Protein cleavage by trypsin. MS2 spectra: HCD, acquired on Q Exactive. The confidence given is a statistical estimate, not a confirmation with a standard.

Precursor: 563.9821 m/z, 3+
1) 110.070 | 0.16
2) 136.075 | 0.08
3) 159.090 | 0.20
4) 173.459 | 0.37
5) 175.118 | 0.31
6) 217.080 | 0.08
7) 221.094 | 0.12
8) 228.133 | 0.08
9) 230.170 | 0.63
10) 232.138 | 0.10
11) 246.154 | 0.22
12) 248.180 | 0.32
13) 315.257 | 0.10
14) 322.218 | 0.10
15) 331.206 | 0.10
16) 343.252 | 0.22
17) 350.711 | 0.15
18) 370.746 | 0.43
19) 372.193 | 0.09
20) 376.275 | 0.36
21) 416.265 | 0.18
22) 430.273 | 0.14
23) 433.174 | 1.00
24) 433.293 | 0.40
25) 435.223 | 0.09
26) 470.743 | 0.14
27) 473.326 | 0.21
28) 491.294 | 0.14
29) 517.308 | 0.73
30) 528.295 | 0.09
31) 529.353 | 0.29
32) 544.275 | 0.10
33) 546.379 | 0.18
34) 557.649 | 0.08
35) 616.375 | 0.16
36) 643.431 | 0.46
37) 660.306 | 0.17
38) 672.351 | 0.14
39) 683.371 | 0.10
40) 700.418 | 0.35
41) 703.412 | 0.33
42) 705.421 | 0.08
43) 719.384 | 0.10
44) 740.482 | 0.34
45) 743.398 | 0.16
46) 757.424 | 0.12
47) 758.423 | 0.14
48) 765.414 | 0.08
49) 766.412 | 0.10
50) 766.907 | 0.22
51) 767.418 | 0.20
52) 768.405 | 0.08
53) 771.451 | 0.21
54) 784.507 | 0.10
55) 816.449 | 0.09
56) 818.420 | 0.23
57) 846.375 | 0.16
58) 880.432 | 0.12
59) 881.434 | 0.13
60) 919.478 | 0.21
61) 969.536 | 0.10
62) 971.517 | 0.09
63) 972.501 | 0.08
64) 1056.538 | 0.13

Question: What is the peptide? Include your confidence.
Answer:
1. [TMT6plex]-SVLNGATDSVSVVGR (confidence 0.99)

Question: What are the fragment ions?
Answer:
175.118	y1
230.170	whole tag
232.138	y2
331.206	y3
416.265	b2
430.273	y4
517.308	y5
529.353	b3
616.375	y6
700.418	b5
703.412	y7
771.451	b6
818.420	y8
919.478	y9
972.501	y10-H2O
1056.538	b9-H2O